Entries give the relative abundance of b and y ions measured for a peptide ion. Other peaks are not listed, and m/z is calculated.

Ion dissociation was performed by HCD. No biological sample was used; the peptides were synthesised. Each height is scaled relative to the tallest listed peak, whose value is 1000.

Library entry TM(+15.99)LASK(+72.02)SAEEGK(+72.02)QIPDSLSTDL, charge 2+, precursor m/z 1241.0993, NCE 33
247.129:225 y2
249.090:278 b2
362.174:417 b3
433.212:309 b4
720.360:237 b6
847.404:1000 y8
960.488:239 y9
1136.514:167 b10

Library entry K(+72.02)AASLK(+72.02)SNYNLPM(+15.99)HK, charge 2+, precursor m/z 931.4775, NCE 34
147.113:179 y1
272.160:541 b2
284.172:219 y2
343.198:919 b3
430.230:192 b4
431.207:83 y3
528.260:1000 y4
543.314:134 b5
755.387:137 y6
918.450:90 y7
1032.493:137 y8
1119.525:473 y9
1319.641:238 y10
1432.725:90 y11
1519.757:158 y12

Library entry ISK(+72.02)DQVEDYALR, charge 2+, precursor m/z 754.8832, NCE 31
175.119:617 y1
201.123:156 b2
288.203:144 y2
359.240:195 y3
401.239:52 b3
433.224:27 y7(2+)
494.235:93 b8(2+)
497.254:19 y8(2+)
516.266:150 b4
522.303:304 y4
637.330:471 y5
644.325:93 b5
654.825:104 y10(2+)
667.827:25 b11(2+)
698.341:182 y11(2+)
743.393:55 b6
766.373:734 y6
865.441:639 y7
993.500:385 y8
1108.527:1000 y9
1308.643:157 y10
1395.675:155 y11

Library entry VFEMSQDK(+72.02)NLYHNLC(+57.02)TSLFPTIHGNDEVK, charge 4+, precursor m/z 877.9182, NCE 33
147.113:199 y1
246.181:158 y2
247.144:901 b2
376.187:344 b3
399.691:109 y7(2+)
456.233:32 y8(2+)
506.757:28 y9(2+)
555.283:375 y10(2+)
604.294:35 y5
628.817:122 y11(2+)
661.315:232 y6
798.374:313 y7
911.458:111 y8
1001.482:47 y25(3+)
1012.506:130 y9
1109.559:1000 y10
1256.627:257 y11
1369.711:60 y12
1456.743:63 y13
1557.791:97 y14

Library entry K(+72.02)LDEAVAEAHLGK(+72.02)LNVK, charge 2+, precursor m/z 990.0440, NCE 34
147.113:392 y1
246.181:218 y2
314.207:583 b2
360.224:318 y3
429.234:773 b3
473.308:168 y4
558.277:323 b4
629.314:365 b5
730.446:673 y6
843.530:480 y7
980.589:407 y8
1051.626:263 y9
1136.558:289 b10
1180.668:434 y10
1251.706:1000 y11
1306.664:165 b12
1350.774:378 y12
1421.811:268 y13
1665.881:182 y15

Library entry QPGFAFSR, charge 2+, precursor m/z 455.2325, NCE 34
175.119:798 y1
226.119:47 b2
262.151:154 y2
409.219:450 y3
480.257:792 y4
627.325:94 y5
684.346:1000 y6
781.399:94 y7

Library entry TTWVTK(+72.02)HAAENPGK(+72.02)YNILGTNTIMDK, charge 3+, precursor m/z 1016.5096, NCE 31
147.113:140 y1
203.103:71 b2
262.140:221 y2
389.182:104 b3
393.180:438 y3
463.740:8 b7(2+)
488.250:78 b4
496.758:8 y9(2+)
499.259:30 b8(2+)
506.264:133 y4
534.777:15 b9(2+)
589.298:50 b5
599.299:52 b10(2+)
607.312:106 y5
610.321:5 y11(2+)
656.320:70 b11(2+)
691.853:13 y12(2+)
704.846:25 b12(2+)
721.355:109 y6
733.357:79 b13(2+)
789.414:28 b6
791.911:20 y13(2+)
820.422:16 y14(2+)
822.403:167 y7
833.415:176 b14(2+)
868.948:381 y15(2+)
879.424:1000 y8
914.947:87 b15(2+)
925.969:50 y16(2+)
926.473:112 b7
971.968:36 b16(2+)
992.508:968 y9
997.510:156 b8
1026.009:4 y18(2+)
1028.510:225 b17(2+)
1061.528:5 y19(2+)
1068.547:157 b9
1085.052:12 b18(2+)
1105.592:215 y10
1130.057:4 y20(2+)
1197.590:237 b10
1219.635:284 y11
1221.108:6 b21(2+)
1230.115:6 y21(2+)
1271.632:9 b22(2+)
1280.639:13 y22(2+)
1311.633:672 b11
1330.173:3 y23(2+)
1382.698:239 y12
1393.695:15 b24(2+)
1408.686:8 b12
1465.707:100 b13
1582.815:30 y13
1639.836:19 y14
1665.823:47 b14
1736.889:16 y15
1828.886:8 b15
1850.932:2 y16
1979.974:4 y17

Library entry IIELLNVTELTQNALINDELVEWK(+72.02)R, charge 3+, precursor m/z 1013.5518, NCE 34
175.119:834 y1
227.175:571 b2
356.218:793 b3
375.235:285 y2
469.302:382 b4
561.314:607 y3
582.386:208 b5
690.357:694 y4
696.429:105 b6
789.425:521 y5
795.497:230 b7
902.509:373 y6
1025.588:116 b9
1031.552:326 y7
1146.579:256 y8
1260.622:1000 y9
1373.706:825 y10
1486.790:296 y11
1557.827:144 y12
1671.870:92 y13

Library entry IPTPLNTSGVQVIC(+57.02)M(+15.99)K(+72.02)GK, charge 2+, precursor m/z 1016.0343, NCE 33
147.113:136 y1
204.134:427 y2
211.144:1000 b2
312.192:540 b3
404.250:599 y3
409.245:305 b4
522.329:152 b5
551.286:280 y4
636.372:115 b6
737.419:65 b7
881.473:99 b9
980.541:208 b10
1108.600:269 b11
1207.617:196 y10
1320.752:216 b13

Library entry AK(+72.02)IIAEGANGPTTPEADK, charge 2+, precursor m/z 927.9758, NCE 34
147.113:42 y1
262.140:54 y2
272.160:1000 b2
333.177:96 y3
385.245:531 b3
462.219:26 y4
498.329:60 b4
559.272:663 y5
569.366:28 b5
660.320:102 y6
698.408:16 b6
761.368:15 y7
826.467:13 b8
858.420:117 y8
915.442:211 y9
997.531:14 b10
1029.485:161 y10
1100.522:60 y11
1157.543:277 y12
1286.586:154 y13
1357.623:262 y14
1470.707:144 y15
1583.791:69 y16

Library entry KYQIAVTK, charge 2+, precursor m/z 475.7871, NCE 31
147.113:1000 y1
248.160:661 y2
292.166:15 b2
347.229:298 y3
352.211:10 b6(2+)
418.266:475 y4
420.224:73 b3
531.350:227 y5
533.308:193 b4
659.409:437 y6
703.414:219 b6
804.461:15 b7
822.472:810 y7

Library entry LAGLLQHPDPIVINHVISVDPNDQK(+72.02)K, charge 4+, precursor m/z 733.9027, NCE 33
147.113:122 y1
185.128:406 b2
242.150:301 b3
339.173:39 y8(3+)
347.229:186 y2
355.234:110 b4
401.209:88 y6(2+)
458.722:27 y7(2+)
475.287:90 y3
590.314:53 y4
627.864:45 b12(2+)
704.357:44 y5
801.410:1000 y6
859.491:58 b16(2+)
889.476:46 y15(2+)
916.437:159 y7
916.828:98 y24(3+)
940.507:115 y25(3+)
945.515:33 b9
959.549:54 b18(2+)
994.544:206 y17(2+)
1015.505:98 y8
1100.584:192 y19(2+)
1102.537:267 y9
1215.622:594 y10
1254.720:69 b12
1314.690:141 y11
1451.749:61 y12
1565.792:40 y13

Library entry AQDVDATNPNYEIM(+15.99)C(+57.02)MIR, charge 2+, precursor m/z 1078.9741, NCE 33
175.119:286 y1
200.103:458 b2
288.203:142 y2
315.130:1000 b3
414.198:179 b4
419.243:82 y3
529.225:144 b5
701.310:61 b7

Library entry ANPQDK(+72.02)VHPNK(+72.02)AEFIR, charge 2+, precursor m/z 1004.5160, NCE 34
175.119:524 y1
288.203:66 y2
411.199:55 b4
435.271:109 y3
526.226:91 b5
592.315:68 y9(2+)
726.342:89 b6
911.976:205 y14(2+)
949.510:74 y7
1046.563:1000 y8
1183.622:493 y9
1282.690:132 y10
1597.833:71 y12